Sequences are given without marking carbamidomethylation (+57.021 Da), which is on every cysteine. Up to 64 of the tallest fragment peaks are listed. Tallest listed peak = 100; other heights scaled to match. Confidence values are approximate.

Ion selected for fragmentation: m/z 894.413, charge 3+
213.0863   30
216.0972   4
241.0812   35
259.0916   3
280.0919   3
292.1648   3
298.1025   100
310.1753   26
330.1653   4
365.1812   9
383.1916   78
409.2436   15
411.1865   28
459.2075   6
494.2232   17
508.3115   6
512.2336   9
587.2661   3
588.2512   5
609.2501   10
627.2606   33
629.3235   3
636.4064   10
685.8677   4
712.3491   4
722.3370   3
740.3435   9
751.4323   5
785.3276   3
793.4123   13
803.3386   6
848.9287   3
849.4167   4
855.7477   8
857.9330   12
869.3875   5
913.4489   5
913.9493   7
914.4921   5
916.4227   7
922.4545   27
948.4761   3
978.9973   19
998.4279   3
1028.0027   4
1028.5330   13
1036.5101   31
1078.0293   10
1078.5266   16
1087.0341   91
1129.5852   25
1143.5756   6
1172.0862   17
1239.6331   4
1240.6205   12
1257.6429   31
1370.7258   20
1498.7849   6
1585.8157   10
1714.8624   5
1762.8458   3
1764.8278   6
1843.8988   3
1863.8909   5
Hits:
1. (ac)-S(ph)EGITDIEESQIQTNYDKVVYK	0.99
Calculated mass: 2680.2157 Da | Intensity explained: 78% | Observed mass: 2680.217 Da | Order not fixed by the main ion series: S1-E2, Y21-K22
Fragment matches: 216.0972 -> int(SQ), 241.0812 -> b2-H3PO4, 259.0916 -> int(EE), 292.1648 -> y2-H2O, 298.1025 -> b3-H3PO4, 310.1753 -> y2, 330.1653 -> int(ITD), 409.2436 -> y3, 411.1865 -> b4-H3PO4, 459.2075 -> int(TDIE), 508.3115 -> y4, 512.2336 -> b5-H3PO4, 627.2606 -> b6-H3PO4, 629.3235 -> y10^2+, 636.4064 -> y5, 685.8677 -> y11^2+, 740.3435 -> b7-H3PO4, 751.4323 -> y6, 793.4123 -> y13^2+, 848.9287 -> y14-H2O^2+, 849.4167 -> y14-NH3^2+, 857.9330 -> y14^2+, 869.3875 -> b8-H3PO4, 913.4489 -> y15-H2O^2+, 913.9493 -> y15-NH3^2+, 914.4921 -> y7, 922.4545 -> y15^2+, 978.9973 -> y16^2+, 998.4279 -> b9-H3PO4, 1028.0027 -> y17-NH3^2+, 1028.5330 -> y8, 1036.5101 -> y17^2+, 1078.0293 -> y18-H2O^2+, 1078.5266 -> y18-NH3^2+, 1087.0341 -> y18^2+, 1129.5852 -> y9, 1143.5756 -> y19^2+, 1172.0862 -> y20^2+, 1239.6331 -> y10-H2O, 1240.6205 -> y10-NH3, 1257.6429 -> y10, 1370.7258 -> y11, 1498.7849 -> y12, 1585.8157 -> y13, 1714.8624 -> y14, 1843.8988 -> y15

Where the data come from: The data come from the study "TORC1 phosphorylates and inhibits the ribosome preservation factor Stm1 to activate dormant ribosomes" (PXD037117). Species in the dataset: Saccharomyces cerevisiae and Homo sapiens. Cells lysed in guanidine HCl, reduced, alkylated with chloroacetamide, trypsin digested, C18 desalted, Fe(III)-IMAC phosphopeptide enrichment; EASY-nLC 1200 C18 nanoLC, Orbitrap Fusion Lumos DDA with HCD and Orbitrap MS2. The sample: extract: phosphopeptides (Fe(III)-IMAC enrichment). Tandem mass spectra were obtained on Orbitrap Fusion Lumos.